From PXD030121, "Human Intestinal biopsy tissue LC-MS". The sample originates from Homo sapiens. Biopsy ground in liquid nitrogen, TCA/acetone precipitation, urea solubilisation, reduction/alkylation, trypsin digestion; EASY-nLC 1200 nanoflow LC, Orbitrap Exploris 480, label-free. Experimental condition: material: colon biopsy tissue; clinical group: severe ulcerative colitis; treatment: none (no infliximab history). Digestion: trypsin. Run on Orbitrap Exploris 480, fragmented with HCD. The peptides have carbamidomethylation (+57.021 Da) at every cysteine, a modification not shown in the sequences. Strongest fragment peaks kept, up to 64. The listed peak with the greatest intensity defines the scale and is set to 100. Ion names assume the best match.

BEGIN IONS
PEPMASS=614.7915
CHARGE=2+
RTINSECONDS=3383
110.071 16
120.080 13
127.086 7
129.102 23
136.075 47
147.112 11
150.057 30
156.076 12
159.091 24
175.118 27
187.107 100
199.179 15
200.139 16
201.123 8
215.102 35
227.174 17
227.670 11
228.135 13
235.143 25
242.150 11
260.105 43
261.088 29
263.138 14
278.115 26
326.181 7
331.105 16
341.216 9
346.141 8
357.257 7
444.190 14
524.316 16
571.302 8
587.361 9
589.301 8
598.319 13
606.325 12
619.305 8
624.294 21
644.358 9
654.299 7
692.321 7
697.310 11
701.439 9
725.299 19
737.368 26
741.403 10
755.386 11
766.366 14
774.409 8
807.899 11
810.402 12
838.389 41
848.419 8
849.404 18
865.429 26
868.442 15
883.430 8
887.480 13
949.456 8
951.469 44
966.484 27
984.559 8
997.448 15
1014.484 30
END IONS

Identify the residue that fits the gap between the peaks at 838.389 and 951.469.
The residue matching the gap of 113.080 is leucine or isoleucine (L/I), residue mass 113.084.

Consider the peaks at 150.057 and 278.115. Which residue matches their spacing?
Observed 128.058, residue mass 128.059, matched to glutamine (Q).

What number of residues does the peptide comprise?
It has 10 residues.

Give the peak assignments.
{"imm. H": 110.071, "y(1)+": 150.057, "a(2)+": 187.107, "b(2)+": 215.102, "y(2)-H2O+": 260.105, "y(2)-NH3+": 261.088, "y(2)+": 278.115, "b(3)+": 346.141, "a(6)+": 697.310, "b(6)+": 725.299, "y(6)+": 755.386, "b(7)+": 838.389, "y(7)+": 883.430, "b(8)+": 951.469, "y(8)-NH3+": 997.448, "y(8)+": 1014.484}

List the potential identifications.
DVMQNHLLQM, probability 0.99

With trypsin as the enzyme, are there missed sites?
The peptide contains none.

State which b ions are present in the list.
b2, b3, b6, b7 and b8.